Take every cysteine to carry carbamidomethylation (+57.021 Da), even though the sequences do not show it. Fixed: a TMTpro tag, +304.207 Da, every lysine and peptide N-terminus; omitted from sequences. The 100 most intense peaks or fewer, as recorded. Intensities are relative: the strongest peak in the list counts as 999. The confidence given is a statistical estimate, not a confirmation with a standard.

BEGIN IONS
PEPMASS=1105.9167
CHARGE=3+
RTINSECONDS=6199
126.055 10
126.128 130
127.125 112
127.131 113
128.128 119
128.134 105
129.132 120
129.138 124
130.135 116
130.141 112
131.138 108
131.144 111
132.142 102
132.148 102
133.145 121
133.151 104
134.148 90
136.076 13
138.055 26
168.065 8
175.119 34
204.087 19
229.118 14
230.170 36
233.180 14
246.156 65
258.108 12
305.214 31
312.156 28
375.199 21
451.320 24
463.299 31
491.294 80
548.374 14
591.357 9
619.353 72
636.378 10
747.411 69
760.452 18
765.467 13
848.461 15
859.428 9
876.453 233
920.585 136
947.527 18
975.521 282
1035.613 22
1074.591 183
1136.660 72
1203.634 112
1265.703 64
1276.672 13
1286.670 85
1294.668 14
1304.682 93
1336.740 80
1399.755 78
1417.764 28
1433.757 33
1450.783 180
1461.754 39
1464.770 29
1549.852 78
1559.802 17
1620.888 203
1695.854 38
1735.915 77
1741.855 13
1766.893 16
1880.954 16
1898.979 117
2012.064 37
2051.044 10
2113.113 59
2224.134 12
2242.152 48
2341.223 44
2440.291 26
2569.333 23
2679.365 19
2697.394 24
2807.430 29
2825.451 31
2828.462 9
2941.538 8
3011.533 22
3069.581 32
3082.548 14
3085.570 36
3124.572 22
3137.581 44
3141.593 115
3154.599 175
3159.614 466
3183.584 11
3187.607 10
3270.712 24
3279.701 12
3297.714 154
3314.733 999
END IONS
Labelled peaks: {"975.521": "b5", "876.453": "b4", "1620.888": "y12", "1074.591": "b6", "1450.783": "y10", "920.585": "y5", "126.128": "reporter ion", "129.138": "reporter ion", "133.145": "reporter ion", "129.132": "reporter ion", "128.128": "reporter ion", "1898.979": "y14", "130.135": "reporter ion", "127.131": "reporter ion", "130.141": "reporter ion", "127.125": "reporter ion", "1203.634": "b7", "131.144": "reporter ion", "131.138": "reporter ion", "128.134": "reporter ion", "133.151": "reporter ion", "132.148": "reporter ion", "132.142": "reporter ion", "1304.682": "b8", "134.148": "reporter ion", "1286.670": "b8-H2O", "491.294": "b1", "1336.740": "y9", "1549.852": "y11", "1399.755": "b9-H2O", "1735.915": "y13", "619.353": "b2", "1136.660": "y7", "747.411": "b3", "246.156": "y2", "1265.703": "y8", "2113.113": "y16", "2242.152": "y17", "2341.223": "y18", "1695.854": "b11", "2012.064": "y15", "175.119": "y1", "1433.757": "y10-NH3", "463.299": "a1", "2825.451": "y22", "305.214": "tag ion", "2807.430": "y22-H2O", "1417.764": "b9", "2440.291": "y19", "2697.394": "y21", "2569.333": "y20", "1035.613": "y6", "375.199": "y3", "2679.365": "y21-H2O", "947.527": "a5", "1880.954": "y14-H2O", "1766.893": "b12", "848.461": "a4", "229.118": "EV internal", "136.076": "immonium Y", "2224.134": "y17-H2O", "258.108": "QE internal", "2051.044": "b15", "859.428": "b4-NH3", "591.357": "a2", "2828.462": "b19", "2941.538": "b20"}
Top hit: WQQEVVETIYDAVNAETDKIEAR - 99%
Modified residues: only the fixed ones
Calculated monoisotopic mass: 3314.7280 Da
Share of listed intensity explained: 66%
Bonds covered: 22 of 22
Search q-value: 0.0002
Neutral mass: 3314.728 Da
Residues whose order the peaks leave open: none

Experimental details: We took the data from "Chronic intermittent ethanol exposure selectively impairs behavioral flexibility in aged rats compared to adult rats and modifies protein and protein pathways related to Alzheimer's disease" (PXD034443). The sample comes from Rattus norvegicus. Conditions of this sample: material: hippocampus; time: young adult (8 weeks old at start); tmt mix: ethanol gavage and water gavage rats; fraction: 22. Peptides were produced with trypsin as the protease. Spectrometer: Q Exactive HF.